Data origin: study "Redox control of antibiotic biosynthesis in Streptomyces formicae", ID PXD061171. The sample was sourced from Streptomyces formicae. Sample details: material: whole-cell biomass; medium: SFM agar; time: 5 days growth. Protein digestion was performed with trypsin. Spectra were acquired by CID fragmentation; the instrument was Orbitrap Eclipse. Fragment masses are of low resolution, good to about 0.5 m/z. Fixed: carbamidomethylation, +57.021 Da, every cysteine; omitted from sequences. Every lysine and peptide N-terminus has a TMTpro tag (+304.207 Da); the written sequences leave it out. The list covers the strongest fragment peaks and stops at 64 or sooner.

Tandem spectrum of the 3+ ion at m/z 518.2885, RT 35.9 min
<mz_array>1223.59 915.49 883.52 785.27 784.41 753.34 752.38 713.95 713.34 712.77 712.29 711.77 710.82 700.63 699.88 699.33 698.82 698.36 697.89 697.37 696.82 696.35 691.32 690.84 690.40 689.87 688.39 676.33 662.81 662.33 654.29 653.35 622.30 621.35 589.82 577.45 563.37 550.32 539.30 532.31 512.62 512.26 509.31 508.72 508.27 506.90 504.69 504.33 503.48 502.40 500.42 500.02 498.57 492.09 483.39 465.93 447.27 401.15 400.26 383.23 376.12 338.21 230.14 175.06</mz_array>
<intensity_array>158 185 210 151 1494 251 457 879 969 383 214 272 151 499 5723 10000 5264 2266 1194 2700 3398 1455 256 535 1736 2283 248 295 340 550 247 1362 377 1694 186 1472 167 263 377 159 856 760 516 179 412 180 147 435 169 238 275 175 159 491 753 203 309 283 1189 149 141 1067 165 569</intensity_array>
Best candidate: ASSAYVNRPQR
Confidence in the match: 99%
PTMs: only the fixed ones
Calculated monoisotopic mass: 1551.8442 Da
Mass error: -0.4 ppm
Explained intensity: 23%
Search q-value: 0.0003
Protein match: Secreted protein (KY5_3471c, A0A291Q9W5)
Residues: 181-191
Precursor neutral mass: 1551.844 Da
Peak identities: 689.87 -> b10++, 621.35 -> b4+, 784.41 -> b5+, 577.45 -> b8++, 653.35 -> y5-NH3+, 400.26 -> y3+, 512.62 -> prec-H2O+++, 175.06 -> y1+, 752.38 -> y6-NH3+, 539.30 -> y4-NH3+, 622.30 -> b4+ iso1, 401.15 -> y3+ iso1, 550.32 -> b3+, 753.34 -> y6-NH3+ iso1, 654.29 -> y5-NH3+ iso1, 502.40 -> y8++, 883.52 -> b6+, 785.27 -> b5+ iso1